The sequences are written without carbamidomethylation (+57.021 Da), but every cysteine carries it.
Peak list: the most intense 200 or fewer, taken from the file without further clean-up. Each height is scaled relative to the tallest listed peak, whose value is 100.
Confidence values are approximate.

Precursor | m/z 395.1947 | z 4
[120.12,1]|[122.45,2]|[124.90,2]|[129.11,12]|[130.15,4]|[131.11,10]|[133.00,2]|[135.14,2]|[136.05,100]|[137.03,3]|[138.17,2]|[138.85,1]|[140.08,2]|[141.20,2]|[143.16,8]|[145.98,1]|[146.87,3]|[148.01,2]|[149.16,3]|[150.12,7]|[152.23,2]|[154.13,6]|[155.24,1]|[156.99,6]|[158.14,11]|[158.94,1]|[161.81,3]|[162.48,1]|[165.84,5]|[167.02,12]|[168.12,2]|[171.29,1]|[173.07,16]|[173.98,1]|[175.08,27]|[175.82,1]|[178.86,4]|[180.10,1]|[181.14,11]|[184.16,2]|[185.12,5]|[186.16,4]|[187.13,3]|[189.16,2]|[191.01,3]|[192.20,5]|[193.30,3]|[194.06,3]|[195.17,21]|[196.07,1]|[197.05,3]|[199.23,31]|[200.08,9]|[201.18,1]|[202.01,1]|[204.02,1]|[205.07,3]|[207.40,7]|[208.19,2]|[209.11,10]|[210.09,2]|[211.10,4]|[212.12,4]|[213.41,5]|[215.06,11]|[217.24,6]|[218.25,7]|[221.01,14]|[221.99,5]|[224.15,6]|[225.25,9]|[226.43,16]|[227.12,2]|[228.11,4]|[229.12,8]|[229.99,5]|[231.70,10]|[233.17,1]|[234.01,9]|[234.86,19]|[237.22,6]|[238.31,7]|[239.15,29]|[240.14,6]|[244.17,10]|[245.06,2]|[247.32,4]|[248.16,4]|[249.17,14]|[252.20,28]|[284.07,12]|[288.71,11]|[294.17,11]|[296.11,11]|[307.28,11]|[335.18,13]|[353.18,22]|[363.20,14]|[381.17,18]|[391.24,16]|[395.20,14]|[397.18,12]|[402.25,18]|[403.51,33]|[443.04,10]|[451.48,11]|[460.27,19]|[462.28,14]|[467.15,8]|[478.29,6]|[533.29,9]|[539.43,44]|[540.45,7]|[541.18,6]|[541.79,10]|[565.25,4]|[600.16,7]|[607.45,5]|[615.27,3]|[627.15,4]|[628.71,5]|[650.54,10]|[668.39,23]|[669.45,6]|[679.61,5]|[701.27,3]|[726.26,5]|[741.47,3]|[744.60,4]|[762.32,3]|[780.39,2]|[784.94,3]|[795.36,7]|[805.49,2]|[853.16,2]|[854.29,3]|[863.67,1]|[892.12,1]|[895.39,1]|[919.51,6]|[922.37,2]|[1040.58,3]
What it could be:
1. SAHTVYGGHEHNLR, probability 99%
Monoisotopic mass: 1576.7495 Da | Explained intensity: 33% | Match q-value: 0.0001
Matched peaks: imm(Y) = 136.05, y4 = 539.43, y6++ = 403.51, b4++ = 199.23, y1 = 175.08, y5 = 668.39, y8++ = 460.27, y3 = 402.25, b3 = 296.11, y1-NH3 = 158.14, y8+++ = 307.28, a2 = 131.11, y9++ = 541.79, y4 iso1 = 540.45, b5-H2O = 478.29, y8 = 919.51, y5 iso1 = 669.45, y6 = 805.49

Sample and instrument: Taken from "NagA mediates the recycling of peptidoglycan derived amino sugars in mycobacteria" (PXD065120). The sample comes from Mycolicibacterium smegmatis. Sample conditions: material: whole cells; medium: Middlebrook 7H9; time: mid-exponential phase (OD600 0.8); genotype: wild type. Protein cleavage by trypsin. These spectra were measured on Orbitrap Fusion. Fragment masses are of low resolution, good to about 0.5 m/z.